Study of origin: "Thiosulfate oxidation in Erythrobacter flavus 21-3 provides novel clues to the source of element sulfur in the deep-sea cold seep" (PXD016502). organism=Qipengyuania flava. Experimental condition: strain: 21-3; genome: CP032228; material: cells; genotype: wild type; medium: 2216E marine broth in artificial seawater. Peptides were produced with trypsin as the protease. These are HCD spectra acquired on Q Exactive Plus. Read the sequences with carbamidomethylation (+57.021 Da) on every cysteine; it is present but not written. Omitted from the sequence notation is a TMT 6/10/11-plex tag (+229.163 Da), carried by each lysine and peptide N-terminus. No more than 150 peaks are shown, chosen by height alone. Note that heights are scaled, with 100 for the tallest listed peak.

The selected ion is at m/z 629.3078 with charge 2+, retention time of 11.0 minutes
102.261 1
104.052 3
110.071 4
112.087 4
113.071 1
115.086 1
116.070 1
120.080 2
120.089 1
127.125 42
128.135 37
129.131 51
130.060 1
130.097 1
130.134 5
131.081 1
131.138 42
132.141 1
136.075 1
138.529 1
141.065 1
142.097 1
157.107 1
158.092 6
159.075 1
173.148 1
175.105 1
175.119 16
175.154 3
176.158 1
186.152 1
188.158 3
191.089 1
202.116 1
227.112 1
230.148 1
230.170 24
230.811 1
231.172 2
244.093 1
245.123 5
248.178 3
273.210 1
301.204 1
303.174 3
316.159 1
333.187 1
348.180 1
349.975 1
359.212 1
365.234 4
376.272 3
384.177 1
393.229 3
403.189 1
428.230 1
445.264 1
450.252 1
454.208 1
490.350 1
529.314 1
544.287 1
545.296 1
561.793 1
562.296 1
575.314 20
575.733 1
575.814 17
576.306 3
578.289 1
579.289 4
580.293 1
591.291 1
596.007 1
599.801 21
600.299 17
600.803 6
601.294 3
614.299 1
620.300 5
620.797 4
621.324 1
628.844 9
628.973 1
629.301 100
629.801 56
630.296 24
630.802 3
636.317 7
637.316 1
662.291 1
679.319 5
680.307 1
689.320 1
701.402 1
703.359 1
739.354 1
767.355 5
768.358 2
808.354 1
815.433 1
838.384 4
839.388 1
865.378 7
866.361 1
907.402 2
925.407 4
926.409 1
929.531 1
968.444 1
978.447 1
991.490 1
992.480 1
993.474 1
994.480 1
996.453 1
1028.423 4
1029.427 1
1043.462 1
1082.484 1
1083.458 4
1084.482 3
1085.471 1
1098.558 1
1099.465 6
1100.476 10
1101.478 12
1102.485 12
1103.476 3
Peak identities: [(104.05, "Imm-M"), (112.09, "Imm-R-NH3"), (127.13, "reporter ion"), (128.14, "reporter ion"), (129.13, "reporter ion"), (130.13, "reporter ion"), (131.14, "reporter ion"), (132.14, "reporter ion 13C"), (136.08, "Imm-Y"), (157.11, "y1-H2O"), (158.09, "y1-NH3"), (175.12, "y1"), (230.17, "tag ion"), (231.17, "tag ion 13C"), (244.09, "int(GEG)"), (245.12, "y2-NH3"), (316.16, "y3-NH3"), (333.19, "y3"), (365.23, "a1"), (393.23, "b1"), (403.19, "y4-NH3"), (450.25, "b2"), (579.29, "b3"), (580.29, "b3 13C"), (620.30, "parent-H2O++"), (620.80, "parent-H2O++ 13C"), (629.30, "parent++"), (629.80, "parent++ 13C"), (636.32, "b4"), (637.32, "b4 13C"), (662.29, "y7-NH3"), (679.32, "y7"), (767.36, "b5"), (768.36, "b5 13C"), (808.35, "y8"), (838.38, "b6"), (839.39, "b6 13C"), (865.38, "y9"), (907.40, "b7-H2O"), (925.41, "b7"), (926.41, "b7 13C"), (978.45, "b8-H2O"), (996.45, "b8")]
Peptide: YGEGMASASR
Match probability: 99%
Chemical formula: C49[13C]4H85N14[15N]O18S; Calculated monoisotopic mass: 1256.6022 Da; Share of listed intensity explained: 65%; Measured neutral mass: 1256.601 Da